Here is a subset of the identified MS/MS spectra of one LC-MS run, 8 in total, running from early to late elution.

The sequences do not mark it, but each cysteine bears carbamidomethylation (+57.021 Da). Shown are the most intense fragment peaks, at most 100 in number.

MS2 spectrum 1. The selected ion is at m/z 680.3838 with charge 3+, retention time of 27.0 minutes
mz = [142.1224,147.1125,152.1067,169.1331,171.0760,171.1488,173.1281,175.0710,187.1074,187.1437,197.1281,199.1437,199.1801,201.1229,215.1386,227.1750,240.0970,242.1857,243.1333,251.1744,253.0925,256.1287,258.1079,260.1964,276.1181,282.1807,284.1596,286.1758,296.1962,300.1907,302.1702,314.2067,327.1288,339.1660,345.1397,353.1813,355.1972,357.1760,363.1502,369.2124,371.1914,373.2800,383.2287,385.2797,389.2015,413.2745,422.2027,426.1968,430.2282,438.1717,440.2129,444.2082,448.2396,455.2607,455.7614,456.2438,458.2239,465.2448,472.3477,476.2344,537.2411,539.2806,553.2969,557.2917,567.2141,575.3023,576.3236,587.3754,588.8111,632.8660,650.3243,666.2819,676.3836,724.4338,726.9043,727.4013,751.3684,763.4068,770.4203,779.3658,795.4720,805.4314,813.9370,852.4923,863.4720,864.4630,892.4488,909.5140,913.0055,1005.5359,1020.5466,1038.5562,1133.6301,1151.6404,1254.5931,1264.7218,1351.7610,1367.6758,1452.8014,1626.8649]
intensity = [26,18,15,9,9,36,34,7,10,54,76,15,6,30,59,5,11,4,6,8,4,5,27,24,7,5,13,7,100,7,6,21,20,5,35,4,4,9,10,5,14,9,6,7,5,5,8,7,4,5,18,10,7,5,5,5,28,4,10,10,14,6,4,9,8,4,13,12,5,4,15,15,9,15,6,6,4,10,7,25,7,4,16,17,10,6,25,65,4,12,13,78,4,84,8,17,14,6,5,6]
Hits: {"LTVVSSTSIIEGGAHDVILK": 0.99}
Modified residues: none | Calculated mass: 2038.1310 Da | Bond coverage: 18 of 19 | Measured neutral mass: 2038.130 Da
Marked peaks: [(296.1962, "b3-H2O"), (1151.6404, "y11"), (1038.5562, "y10"), (197.1281, "b2-H2O"), (909.5140, "y9"), (215.1386, "b2"), (187.1437, "y3^2"), (171.1488, "int(VV-CO)"), (173.1281, "int(TV-CO)"), (201.1229, "int(TV)"), (258.1079, "int(SST-H2O)"), (260.1964, "y2"), (314.2067, "b3"), (147.1125, "y1"), (1264.7218, "y12"), (852.4923, "y8"), (813.9370, "y16^2"), (199.1437, "int(VV)"), (724.4338, "y6"), (1351.7610, "y13"), (576.3236, "y11^2"), (284.1596, "int(TSI-H2O)"), (1020.5466, "y10-H2O"), (587.3754, "y5"), (363.1502, "int(SSTS)"), (472.3477, "y4"), (187.1074, "int(VS)"), (863.4720, "y17^2"), (373.2800, "y3"), (676.3836, "y13^2"), (357.1760, "int(IEGG)"), (300.1907, "int(TVV)"), (770.4203, "y15^2"), (795.4720, "y7"), (385.2797, "a4"), (175.0710, "int(SS)"), (276.1181, "int(SST)"), (286.1758, "int(VVS)"), (727.4013, "y14^2+i"), (1626.8649, "y16"), (726.9043, "y14^2"), (243.1333, "int(IE)"), (302.1702, "int(TSI)"), (199.1801, "int(II-CO)"), (455.7614, "y9^2+i"), (413.2745, "b4"), (455.2607, "y9^2"), (227.1750, "int(II)"), (389.2015, "int(STSI)"), (282.1807, "int(TVV-H2O)"), (1452.8014, "y14"), (913.0055, "y18^2"), (465.2448, "int(HDVI)"), (1133.6301, "y11-H2O"), (242.1857, "y2-H2O"), (253.0925, "int(HD)"), (632.8660, "y12^2"), (805.4314, "y16-NH3^2")]

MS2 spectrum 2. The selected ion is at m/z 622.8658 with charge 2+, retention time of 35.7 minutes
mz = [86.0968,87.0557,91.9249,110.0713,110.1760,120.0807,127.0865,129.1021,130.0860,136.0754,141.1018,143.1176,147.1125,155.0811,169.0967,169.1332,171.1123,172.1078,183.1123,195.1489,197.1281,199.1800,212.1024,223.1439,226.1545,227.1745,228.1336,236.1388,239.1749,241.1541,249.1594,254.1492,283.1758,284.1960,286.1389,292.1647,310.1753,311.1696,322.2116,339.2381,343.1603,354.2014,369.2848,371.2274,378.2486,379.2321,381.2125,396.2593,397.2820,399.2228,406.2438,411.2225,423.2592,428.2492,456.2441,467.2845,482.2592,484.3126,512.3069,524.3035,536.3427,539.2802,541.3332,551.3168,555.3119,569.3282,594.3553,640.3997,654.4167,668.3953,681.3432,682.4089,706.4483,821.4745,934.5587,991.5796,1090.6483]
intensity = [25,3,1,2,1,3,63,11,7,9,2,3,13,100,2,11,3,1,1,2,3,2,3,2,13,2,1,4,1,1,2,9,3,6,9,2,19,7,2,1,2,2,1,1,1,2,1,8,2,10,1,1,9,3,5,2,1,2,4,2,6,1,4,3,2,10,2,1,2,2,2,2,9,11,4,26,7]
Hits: {"GPVGLDGLLIYK": 0.99}
Modified residues: none | Calculated mass: 1243.7176 Da | Bond coverage: 10 of 11 | Measured neutral mass: 1243.717 Da
Marked peaks: [(155.0811, "b2"), (127.0865, "a2"), (991.5796, "y9"), (86.0968, "L/I immonium"), (310.1753, "y2"), (226.1545, "a3"), (147.1125, "y1"), (821.4745, "y7"), (169.1332, "int(PV-CO)"), (129.1021, "y1-H2O"), (399.2228, "int(LDGL)"), (706.4483, "y6"), (286.1389, "int(GLD)"), (423.2592, "y3"), (136.0754, "Y immonium"), (254.1492, "b3"), (1090.6483, "y10"), (130.0860, "y1-NH3"), (311.1696, "b4"), (536.3427, "y4"), (284.1960, "int(GLL)"), (236.1388, "b3-H2O"), (934.5587, "y8"), (197.1281, "int(PV)"), (283.1758, "a4"), (171.1123, "int(GL)"), (143.1176, "int(GL-CO)"), (343.1603, "int(GLDG)"), (292.1647, "y2-H2O"), (397.2820, "int(GLLI)"), (227.1745, "int(LL)"), (594.3553, "y11^2"), (199.1800, "int(LL-CO)"), (539.2802, "b6"), (482.2592, "int(PVGLD)"), (406.2438, "b5-H2O")]

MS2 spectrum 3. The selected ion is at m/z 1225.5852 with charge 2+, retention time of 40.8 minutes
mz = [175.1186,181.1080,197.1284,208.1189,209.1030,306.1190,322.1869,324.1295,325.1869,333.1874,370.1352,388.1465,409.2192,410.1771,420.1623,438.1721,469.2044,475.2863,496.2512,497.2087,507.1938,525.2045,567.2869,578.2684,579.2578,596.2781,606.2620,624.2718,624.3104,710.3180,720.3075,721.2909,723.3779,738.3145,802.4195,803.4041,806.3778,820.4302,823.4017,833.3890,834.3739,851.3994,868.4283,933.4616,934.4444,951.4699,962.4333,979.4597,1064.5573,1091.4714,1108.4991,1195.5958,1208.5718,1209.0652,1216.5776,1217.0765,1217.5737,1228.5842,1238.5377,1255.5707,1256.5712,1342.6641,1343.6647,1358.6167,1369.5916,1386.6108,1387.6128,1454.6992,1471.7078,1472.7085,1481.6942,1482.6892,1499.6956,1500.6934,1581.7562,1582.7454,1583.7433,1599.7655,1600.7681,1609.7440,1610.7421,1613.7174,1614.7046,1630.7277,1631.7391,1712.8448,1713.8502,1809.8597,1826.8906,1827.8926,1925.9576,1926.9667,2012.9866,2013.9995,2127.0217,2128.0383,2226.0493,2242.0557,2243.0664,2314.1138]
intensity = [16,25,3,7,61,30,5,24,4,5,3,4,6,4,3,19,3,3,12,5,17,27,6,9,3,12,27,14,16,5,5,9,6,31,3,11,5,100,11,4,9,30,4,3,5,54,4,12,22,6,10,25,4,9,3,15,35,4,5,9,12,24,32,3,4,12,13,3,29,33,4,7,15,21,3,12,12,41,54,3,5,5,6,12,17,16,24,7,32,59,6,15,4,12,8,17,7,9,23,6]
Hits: {"HADNSVNIQEFMIMPVGASSFR": 0.99}
Modified residues: none | Calculated mass: 2449.1518 Da | Bond coverage: 20 of 21 | Measured neutral mass: 2449.156 Da
Marked peaks: [(820.4302, "y8"), (209.1030, "b2"), (1600.7681, "y14+i"), (951.4699, "y9"), (1599.7655, "y14"), (1217.5737, "prec-NH3^2+i"), (1472.7085, "y13+i"), (1343.6647, "y12+i"), (738.3145, "b7"), (851.3994, "b8"), (306.1190, "b3-H2O"), (1471.7078, "y13"), (606.2620, "b6-H2O"), (525.2045, "b5"), (181.1080, "a2"), (1195.5958, "y11"), (1342.6641, "y12"), (1713.8502, "y15+i"), (324.1295, "b3"), (2243.0664, "y20+i"), (1064.5573, "y10"), (1500.6934, "b13+i"), (438.1721, "b4"), (507.1938, "b5-H2O"), (1631.7391, "b14+i"), (2128.0383, "y19+i"), (175.1186, "y1"), (1712.8448, "y15"), (624.3104, "y6"), (1217.0765, "prec-NH3^2"), (1499.6956, "b13"), (624.2718, "b6"), (1387.6128, "b12+i"), (979.4597, "b9"), (1386.6108, "b12"), (1583.7433, "y14-NH3+i"), (496.2512, "y4"), (1630.7277, "b14"), (1256.5712, "b11+i"), (1582.7454, "y14-NH3"), (596.2781, "a6"), (823.4017, "a8"), (803.4041, "y8-NH3"), (1108.4991, "b10"), (2242.0557, "y20"), (834.3739, "b8-NH3"), (1255.5707, "b11"), (721.2909, "b7-NH3"), (2127.0217, "y19"), (1925.9576, "y17"), (723.3779, "y7"), (409.2192, "y3"), (1091.4714, "b10-NH3"), (567.2869, "y5"), (720.3075, "b7-H2O"), (322.1869, "y2"), (934.4444, "y9-NH3"), (710.3180, "a7"), (497.2087, "a5"), (1238.5377, "b11-NH3"), (1613.7174, "b14-NH3"), (2012.9866, "y18"), (1369.5916, "b12-NH3"), (962.4333, "b9-NH3"), (410.1771, "a4"), (325.1869, "int(PVGA)"), (388.1465, "int(ADNS)"), (1481.6942, "b13-H2O"), (833.3890, "b8-H2O"), (1581.7562, "y14-H2O"), (1216.5776, "prec-H2O^2"), (933.4616, "y9-H2O"), (1358.6167, "a12"), (197.1284, "int(PV)"), (420.1623, "b4-H2O"), (802.4195, "y8-H2O")]

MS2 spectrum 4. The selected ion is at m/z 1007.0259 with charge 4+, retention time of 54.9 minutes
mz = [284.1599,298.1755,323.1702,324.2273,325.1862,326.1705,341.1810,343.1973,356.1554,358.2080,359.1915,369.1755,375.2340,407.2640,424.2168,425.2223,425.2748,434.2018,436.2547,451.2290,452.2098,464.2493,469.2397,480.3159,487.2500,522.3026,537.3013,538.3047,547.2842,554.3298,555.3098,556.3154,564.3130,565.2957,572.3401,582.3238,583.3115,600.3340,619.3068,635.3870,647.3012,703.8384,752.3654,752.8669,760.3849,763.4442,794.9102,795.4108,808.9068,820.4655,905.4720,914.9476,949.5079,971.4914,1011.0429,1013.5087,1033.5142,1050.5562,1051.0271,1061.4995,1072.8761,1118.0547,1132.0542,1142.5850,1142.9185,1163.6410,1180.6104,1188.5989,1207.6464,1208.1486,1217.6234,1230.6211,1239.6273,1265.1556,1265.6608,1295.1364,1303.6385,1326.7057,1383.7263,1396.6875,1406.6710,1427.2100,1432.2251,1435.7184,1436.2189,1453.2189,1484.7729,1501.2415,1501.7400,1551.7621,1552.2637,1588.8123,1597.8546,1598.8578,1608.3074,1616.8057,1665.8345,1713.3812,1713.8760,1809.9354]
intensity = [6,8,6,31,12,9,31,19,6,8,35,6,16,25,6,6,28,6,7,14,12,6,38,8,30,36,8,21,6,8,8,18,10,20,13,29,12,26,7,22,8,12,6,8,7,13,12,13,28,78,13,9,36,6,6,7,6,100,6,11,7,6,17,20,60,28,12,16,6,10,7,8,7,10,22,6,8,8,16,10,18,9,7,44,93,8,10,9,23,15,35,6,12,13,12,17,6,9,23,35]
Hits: {"GSITQIPILTMPEDDRTHPIPDLTGYITEGQIFLSR": 0.99}
Modified residues: none | Calculated mass: 4024.0616 Da | Bond coverage: 22 of 35 | Measured neutral mass: 4024.074 Da
Marked peaks: [(1050.5562, "y9"), (1436.2189, "y25^2+i"), (820.4655, "y7"), (1142.9185, "y30^3+i"), (1435.7184, "y25^2"), (469.2397, "b5-H2O"), (949.5079, "y8"), (522.3026, "y4"), (359.1915, "b4"), (1809.9354, "y16"), (1552.2637, "y27^2+i"), (341.1810, "b4-H2O"), (324.2273, "int(IPI)"), (487.2500, "b5"), (582.3238, "y10^2"), (1163.6410, "y10"), (425.2748, "int(PILT)"), (600.3340, "b6"), (1713.8760, "y30^2+i"), (1501.7400, "y26^2+i"), (635.3870, "y5"), (1265.6608, "y22^2+i"), (1142.5850, "y30^3"), (343.1973, "int(ITQ)"), (556.3154, "int(PILTM)"), (375.2340, "y3"), (1383.7263, "y12"), (1551.7621, "y27^2"), (1598.8578, "y14+i"), (763.4442, "y6"), (572.3401, "a6"), (905.4720, "y16^2"), (583.3115, "b6-NH3"), (1597.8546, "y14"), (325.1862, "int(ITQ-H2O)"), (1608.3074, "y28^2"), (1208.1486, "y21^2+i"), (1484.7729, "y13"), (1265.1556, "y22^2"), (326.1705, "int(IPD)"), (1501.2415, "y26^2"), (1713.3812, "y30^2"), (1427.2100, "y25-NH3^2"), (647.3012, "int(PDLTGY)"), (1326.7057, "y11"), (358.2080, "y3-NH3"), (1217.6234, "b33^3"), (1207.6464, "y21^2")]

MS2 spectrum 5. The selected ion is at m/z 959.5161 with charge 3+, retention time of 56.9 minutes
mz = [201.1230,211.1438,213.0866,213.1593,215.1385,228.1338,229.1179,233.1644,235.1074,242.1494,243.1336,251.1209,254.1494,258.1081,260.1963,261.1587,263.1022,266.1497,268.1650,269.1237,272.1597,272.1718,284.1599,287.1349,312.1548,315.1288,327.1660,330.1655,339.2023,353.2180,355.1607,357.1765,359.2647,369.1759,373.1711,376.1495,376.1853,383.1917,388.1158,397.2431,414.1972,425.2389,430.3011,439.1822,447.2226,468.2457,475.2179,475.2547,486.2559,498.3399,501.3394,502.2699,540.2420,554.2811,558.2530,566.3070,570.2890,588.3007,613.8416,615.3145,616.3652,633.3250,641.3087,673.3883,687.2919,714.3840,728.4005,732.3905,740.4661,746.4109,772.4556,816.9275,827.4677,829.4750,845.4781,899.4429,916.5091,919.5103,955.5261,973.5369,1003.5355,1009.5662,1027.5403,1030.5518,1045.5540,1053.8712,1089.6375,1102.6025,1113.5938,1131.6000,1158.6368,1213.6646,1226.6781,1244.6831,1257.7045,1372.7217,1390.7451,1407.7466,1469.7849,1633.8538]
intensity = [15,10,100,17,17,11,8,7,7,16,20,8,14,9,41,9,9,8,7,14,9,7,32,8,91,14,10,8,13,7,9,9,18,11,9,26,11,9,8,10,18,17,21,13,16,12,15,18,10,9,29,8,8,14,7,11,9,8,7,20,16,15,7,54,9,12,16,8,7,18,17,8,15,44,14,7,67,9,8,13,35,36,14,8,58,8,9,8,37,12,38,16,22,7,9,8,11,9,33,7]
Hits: {"IGTVDFLVQGTIYPDVIESGVGDAAVIK": 0.99}
Modified residues: none | Calculated mass: 2875.5219 Da | Bond coverage: 23 of 27 | Measured neutral mass: 2875.526 Da
Marked peaks: [(213.0866, "int(PD)"), (312.1548, "int(PDV)"), (916.5091, "y10"), (1045.5540, "y11"), (673.3883, "y7"), (829.4750, "y9"), (260.1963, "y2"), (1158.6368, "y12"), (1113.5938, "b11-H2O"), (1469.7849, "y15"), (501.3394, "y5"), (376.1495, "int(YPD)"), (1226.6781, "b12-H2O"), (430.3011, "y4"), (615.3145, "b6-H2O"), (243.1336, "int(IE)"), (746.4109, "b7"), (359.2647, "y3"), (475.2547, "int(VDFL)"), (772.4556, "y8"), (215.1385, "int(TI)"), (425.2389, "int(PDVI)"), (213.1593, "int(LV)"), (728.4005, "b7-H2O"), (616.3652, "y6"), (242.1494, "int(AAV)"), (633.3250, "b6"), (827.4677, "b8-H2O"), (201.1230, "int(TV)"), (475.2179, "int(YPDV)"), (315.1288, "int(GDAA)"), (554.2811, "int(PDVIE)"), (1027.5403, "y11-H2O"), (254.1494, "b3-H2O"), (269.1237, "int(QGT-H2O)"), (845.4781, "b8"), (973.5369, "b9"), (1131.6000, "b11"), (468.2457, "b5-H2O"), (228.1338, "int(VQ)"), (376.1853, "int(DFL)"), (486.2559, "b5"), (261.1587, "int(FL)"), (373.1711, "int(GTVD)"), (1257.7045, "y13"), (272.1597, "b3"), (258.1081, "int(DAA)"), (263.1022, "int(DF)"), (357.1765, "int(DAAV)"), (1407.7466, "b13"), (287.1349, "int(QGT)"), (955.5261, "b9-H2O"), (1372.7217, "y14"), (330.1655, "int(IES)"), (816.9275, "y16^2"), (1030.5518, "b10"), (1244.6831, "b12"), (353.2180, "b4-H2O"), (235.1074, "int(DF-CO)"), (233.1644, "int(FL-CO)")]

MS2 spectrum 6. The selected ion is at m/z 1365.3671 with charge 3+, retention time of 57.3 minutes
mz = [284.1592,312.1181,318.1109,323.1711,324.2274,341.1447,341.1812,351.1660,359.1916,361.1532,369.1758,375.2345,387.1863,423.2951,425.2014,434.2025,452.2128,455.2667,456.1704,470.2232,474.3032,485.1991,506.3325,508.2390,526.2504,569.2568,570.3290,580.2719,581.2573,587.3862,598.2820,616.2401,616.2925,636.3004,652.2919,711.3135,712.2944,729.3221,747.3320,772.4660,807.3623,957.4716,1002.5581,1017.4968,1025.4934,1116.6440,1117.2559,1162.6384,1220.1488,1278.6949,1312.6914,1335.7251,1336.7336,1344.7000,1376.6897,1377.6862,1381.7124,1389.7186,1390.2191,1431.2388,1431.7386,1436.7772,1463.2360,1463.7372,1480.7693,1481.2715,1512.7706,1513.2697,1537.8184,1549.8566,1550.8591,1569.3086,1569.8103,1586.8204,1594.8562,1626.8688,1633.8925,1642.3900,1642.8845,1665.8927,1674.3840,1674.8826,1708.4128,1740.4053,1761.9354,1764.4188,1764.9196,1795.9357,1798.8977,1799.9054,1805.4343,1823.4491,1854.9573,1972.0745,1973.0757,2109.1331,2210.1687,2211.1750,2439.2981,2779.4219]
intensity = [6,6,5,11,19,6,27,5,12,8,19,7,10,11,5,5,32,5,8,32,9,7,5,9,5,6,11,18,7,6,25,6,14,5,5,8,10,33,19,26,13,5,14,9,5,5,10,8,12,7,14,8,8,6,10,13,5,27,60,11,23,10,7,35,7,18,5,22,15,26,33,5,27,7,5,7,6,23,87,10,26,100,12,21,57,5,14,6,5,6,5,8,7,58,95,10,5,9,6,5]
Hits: {"EGSITQMPILVM(+15.99)PQDDITHPIPDLTGYITEGQIVLSR": 0.99}
Modified residues: oxidation on M12 | Calculated mass: 4093.0752 Da | Bond coverage: 20 of 36 | Measured neutral mass: 4093.079 Da
Marked peaks: [(1674.8826, "y30^2+i"), (1973.0757, "y18+i"), (1642.8845, "y30-CH4SO^2+i"), (1390.2191, "y25^2+i"), (1972.0745, "y18"), (1761.9354, "y16"), (729.3221, "b7-H2O"), (1550.8591, "y14+i"), (470.2232, "b5-H2O"), (1389.7186, "y25^2"), (1674.3840, "y30^2"), (1549.8566, "y14"), (772.4660, "y7"), (598.2820, "b6-H2O"), (1431.7386, "y26-CH4SO^2+i"), (1642.3900, "y30-CH4SO^2"), (747.3320, "b7"), (324.2274, "int(PIL)"), (369.1758, "b4-H2O"), (1481.2715, "y27-CH4SO^2+i"), (616.2925, "b6"), (1002.5581, "y9"), (359.1916, "a4"), (570.3290, "int(PILVM(+15.99))"), (423.2951, "int(PILV)"), (1431.2388, "y26-CH4SO^2"), (2109.1331, "y19"), (1436.7772, "y13"), (387.1863, "b4"), (2211.1750, "y20+i"), (474.3032, "y4"), (361.1532, "int(TQM)"), (1336.7336, "y12+i"), (1335.7251, "y12"), (456.1704, "int(PQDD)"), (375.2345, "y3"), (1463.2360, "y26^2"), (1278.6949, "y11"), (1480.7693, "y27-CH4SO^2"), (569.2568, "int(PQDDI)"), (341.1447, "int(PQD)"), (587.3862, "y5"), (2210.1687, "y20"), (1569.3086, "y28^2"), (1512.7706, "y27^2"), (957.4716, "b9"), (455.2667, "int(MPIL)")]

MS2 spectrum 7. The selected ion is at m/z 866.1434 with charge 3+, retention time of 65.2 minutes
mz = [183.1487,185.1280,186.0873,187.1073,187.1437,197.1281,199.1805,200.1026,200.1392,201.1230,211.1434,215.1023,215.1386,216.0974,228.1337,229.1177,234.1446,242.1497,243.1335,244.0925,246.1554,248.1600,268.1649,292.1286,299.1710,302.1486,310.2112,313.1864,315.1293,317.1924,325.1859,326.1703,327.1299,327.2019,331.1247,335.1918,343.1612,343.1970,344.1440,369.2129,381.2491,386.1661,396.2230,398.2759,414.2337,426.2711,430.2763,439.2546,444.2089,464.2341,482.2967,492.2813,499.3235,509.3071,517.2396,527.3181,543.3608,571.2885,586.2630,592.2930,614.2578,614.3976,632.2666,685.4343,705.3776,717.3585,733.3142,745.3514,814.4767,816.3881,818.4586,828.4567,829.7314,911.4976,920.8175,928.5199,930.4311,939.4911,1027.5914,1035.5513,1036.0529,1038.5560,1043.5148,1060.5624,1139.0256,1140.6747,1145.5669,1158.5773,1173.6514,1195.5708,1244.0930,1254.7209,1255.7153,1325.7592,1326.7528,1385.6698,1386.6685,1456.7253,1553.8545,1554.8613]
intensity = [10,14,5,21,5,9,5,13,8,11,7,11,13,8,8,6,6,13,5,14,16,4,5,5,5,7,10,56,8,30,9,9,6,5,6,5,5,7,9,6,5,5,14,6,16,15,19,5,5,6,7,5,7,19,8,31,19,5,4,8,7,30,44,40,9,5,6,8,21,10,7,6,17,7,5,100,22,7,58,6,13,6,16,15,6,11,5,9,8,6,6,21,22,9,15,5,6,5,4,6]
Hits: {"LAQLTPGFSGADLANLVNEAALLAAR": 0.99}
Modified residues: none | Calculated mass: 2595.4021 Da | Bond coverage: 19 of 25 | Measured neutral mass: 2595.408 Da
Marked peaks: [(928.5199, "y9"), (1027.5914, "y10"), (313.1864, "b3"), (685.4343, "y7"), (527.3181, "b5"), (317.1924, "y3"), (614.3976, "y6"), (1255.7153, "y12+i"), (814.4767, "y8"), (1254.7209, "y12"), (509.3071, "b5-H2O"), (430.2763, "y4"), (543.3608, "y5"), (246.1554, "y2"), (414.2337, "int(AQLT)"), (426.2711, "b4"), (185.1280, "b2"), (244.0925, "int(NE)"), (215.1386, "int(LT)"), (200.1026, "int(AQ)"), (242.1497, "int(QL)"), (1036.0529, "y21^2+i"), (1140.6747, "y11"), (201.1230, "int(DL-CO)"), (325.1859, "int(QLT-H2O)"), (197.1281, "int(LT-H2O)"), (1325.7592, "y13"), (1158.5773, "b12"), (200.1392, "int(NL-CO)"), (517.2396, "int(PGFSGA)"), (216.0974, "int(SGA)"), (228.1337, "int(NL)"), (315.1293, "int(NEA)"), (499.3235, "a5"), (302.1486, "int(PGF)"), (911.4976, "y9-NH3"), (343.1970, "int(QLT)"), (398.2759, "a4"), (229.1177, "int(DL)"), (369.2129, "int(LTPG)"), (1035.5513, "y21^2"), (331.1247, "int(SGAD)"), (828.4567, "b8"), (1554.8613, "y15+i"), (299.1710, "int(LAN)"), (327.2019, "int(NLV)"), (187.1437, "int(LT-CO)"), (343.1612, "int(VNE)"), (292.1286, "int(GFS)"), (386.1661, "int(NEAA)"), (186.0873, "int(AN)"), (1553.8545, "y15")]

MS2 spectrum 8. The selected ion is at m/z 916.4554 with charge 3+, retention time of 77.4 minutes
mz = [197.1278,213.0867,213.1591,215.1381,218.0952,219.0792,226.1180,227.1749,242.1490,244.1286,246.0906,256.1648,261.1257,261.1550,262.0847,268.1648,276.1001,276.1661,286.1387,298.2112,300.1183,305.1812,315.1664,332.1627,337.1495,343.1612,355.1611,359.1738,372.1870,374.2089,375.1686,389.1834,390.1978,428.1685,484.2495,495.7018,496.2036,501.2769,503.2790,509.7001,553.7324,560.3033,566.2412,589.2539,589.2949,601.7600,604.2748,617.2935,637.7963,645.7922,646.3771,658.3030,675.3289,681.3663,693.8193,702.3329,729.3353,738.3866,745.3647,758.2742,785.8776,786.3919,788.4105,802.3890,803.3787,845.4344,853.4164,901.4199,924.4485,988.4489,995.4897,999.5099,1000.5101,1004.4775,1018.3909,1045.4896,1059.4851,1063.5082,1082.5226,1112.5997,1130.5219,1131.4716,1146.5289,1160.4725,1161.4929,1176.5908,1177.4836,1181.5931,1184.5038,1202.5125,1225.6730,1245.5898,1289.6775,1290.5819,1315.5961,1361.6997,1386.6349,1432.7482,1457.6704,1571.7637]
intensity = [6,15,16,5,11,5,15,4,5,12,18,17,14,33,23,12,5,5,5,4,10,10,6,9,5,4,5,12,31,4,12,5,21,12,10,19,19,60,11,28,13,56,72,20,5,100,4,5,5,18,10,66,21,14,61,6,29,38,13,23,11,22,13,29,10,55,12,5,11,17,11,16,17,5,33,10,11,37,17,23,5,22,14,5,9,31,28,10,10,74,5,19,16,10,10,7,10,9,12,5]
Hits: {"NM(+15.99)ITGAAQMDGAILVVAATDGVMPQTR": 0.85}
Modified residues: oxidation on M2 | Calculated mass: 2746.3452 Da | Bond coverage: 10 of 26 | Measured neutral mass: 2746.344 Da
Marked peaks: [(501.2769, "y4"), (1177.4836, "b12"), (262.0847, "b2"), (788.4105, "y7"), (375.1686, "b3"), (1290.5819, "b13"), (484.2495, "y4-NH3"), (1386.6349, "b14-NH3"), (803.3787, "b8"), (1004.4775, "y9"), (276.1661, "y2"), (1160.4725, "b12-NH3"), (604.2748, "b6")]

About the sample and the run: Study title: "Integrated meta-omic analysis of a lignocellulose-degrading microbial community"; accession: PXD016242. The digestion used trypsin. The spectra come from Q Exactive, and fragmentation was by HCD.